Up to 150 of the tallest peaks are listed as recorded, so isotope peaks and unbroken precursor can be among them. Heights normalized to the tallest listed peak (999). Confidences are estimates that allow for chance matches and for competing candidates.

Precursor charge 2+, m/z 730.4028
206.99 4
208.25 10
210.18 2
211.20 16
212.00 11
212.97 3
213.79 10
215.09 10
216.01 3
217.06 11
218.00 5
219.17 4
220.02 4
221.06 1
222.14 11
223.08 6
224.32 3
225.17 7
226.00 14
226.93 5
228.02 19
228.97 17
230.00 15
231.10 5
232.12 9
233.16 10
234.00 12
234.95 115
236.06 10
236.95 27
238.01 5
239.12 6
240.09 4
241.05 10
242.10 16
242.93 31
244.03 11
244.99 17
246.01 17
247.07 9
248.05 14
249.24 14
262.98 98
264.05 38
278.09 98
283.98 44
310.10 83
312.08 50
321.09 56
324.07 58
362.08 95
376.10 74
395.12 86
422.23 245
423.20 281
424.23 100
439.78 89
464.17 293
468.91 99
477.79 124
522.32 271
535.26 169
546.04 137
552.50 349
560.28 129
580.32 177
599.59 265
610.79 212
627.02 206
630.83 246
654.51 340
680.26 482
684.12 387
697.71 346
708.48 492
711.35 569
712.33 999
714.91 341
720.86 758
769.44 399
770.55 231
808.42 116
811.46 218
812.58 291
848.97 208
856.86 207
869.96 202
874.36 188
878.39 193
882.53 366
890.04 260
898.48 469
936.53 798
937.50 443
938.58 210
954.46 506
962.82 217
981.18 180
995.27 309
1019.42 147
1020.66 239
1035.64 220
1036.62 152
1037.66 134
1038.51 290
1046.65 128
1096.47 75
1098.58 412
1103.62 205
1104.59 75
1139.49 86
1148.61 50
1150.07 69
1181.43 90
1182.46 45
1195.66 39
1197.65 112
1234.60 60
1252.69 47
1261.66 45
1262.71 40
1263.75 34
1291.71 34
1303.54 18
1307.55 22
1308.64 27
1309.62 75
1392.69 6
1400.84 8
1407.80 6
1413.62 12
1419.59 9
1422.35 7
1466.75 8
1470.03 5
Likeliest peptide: DFVSEAYLITLGK[+4.0251] (prob. 80%) or DFVSEAYLLTLGK[+4.0251] (prob. 20%)
Leucine and isoleucine cannot be told apart here.
Measured neutral mass: 1458.791 Da
Fragment annotation for the leading candidate:
* 321.09 = y3
* 422.23 = y4
* 535.26 = y5
* 811.46 = y7
* 882.53 = y8
* 1098.58 = y10
* 1197.65 = y11
* 599.59 = y11^2
* 262.98 = b2
* 362.08 = b3
* 1038.51 = b9
* 1139.49 = b10
* 1252.69 = b11
* 1309.62 = b12
* 560.28 = b5-18
* 1234.60 = b11-18
* 1291.71 = b12-18
* 234.95 = a2

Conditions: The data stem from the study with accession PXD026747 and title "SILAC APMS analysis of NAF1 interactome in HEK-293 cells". The specimen is from Homo sapiens. SILAC (light/medium/heavy) GFP-Trap IP, SDS-PAGE, ten gel slices, in-gel trypsin digestion, nanoLC on LTQ Orbitrap Elite, CID in ion trap. Sample details: strain: Flp-In T-REx 293; material: cells; time: 3 h induction. The protease here was trypsin. Measurements were performed with LTQ Orbitrap Elite as the instrument. Expect fragment mass errors of up to 0.5 m/z.